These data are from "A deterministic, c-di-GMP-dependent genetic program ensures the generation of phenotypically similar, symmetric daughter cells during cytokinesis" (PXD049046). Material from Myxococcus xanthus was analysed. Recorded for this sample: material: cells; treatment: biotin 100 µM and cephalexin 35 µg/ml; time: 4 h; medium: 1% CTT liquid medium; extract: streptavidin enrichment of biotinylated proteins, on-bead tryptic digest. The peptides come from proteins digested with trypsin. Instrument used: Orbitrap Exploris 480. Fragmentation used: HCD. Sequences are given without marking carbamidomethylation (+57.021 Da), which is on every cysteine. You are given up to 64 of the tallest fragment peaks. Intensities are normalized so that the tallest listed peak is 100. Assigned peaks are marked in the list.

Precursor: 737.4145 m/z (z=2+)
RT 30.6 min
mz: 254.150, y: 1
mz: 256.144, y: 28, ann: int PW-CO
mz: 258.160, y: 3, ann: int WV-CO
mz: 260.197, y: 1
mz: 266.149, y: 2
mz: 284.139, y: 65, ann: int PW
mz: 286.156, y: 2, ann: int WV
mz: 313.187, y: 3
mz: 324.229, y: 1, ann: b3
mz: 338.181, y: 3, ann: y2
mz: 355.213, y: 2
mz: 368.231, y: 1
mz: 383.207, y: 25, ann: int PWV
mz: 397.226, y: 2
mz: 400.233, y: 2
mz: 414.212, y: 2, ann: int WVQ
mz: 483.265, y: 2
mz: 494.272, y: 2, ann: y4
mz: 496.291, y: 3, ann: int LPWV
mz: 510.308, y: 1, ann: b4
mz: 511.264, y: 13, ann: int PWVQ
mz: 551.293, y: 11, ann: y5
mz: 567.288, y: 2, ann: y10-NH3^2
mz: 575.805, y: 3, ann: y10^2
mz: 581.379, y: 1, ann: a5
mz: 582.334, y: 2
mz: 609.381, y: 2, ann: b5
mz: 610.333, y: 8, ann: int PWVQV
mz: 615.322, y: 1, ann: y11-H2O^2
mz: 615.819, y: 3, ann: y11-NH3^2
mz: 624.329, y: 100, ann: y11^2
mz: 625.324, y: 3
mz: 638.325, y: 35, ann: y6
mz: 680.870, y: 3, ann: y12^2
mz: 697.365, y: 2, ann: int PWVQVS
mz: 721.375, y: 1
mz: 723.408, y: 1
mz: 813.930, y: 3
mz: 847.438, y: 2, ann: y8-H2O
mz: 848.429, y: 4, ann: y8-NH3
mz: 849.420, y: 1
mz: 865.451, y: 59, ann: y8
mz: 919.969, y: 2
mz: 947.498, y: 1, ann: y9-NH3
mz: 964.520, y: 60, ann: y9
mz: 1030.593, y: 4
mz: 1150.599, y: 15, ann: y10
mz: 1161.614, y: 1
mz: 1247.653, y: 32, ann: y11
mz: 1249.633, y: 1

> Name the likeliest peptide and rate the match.
* LLPWVQVSGGVYR [confident]

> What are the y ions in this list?
y2, y4, y5, y6, y8, y9, y10, y11 and y12.

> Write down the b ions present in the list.
b3, b4 and b5.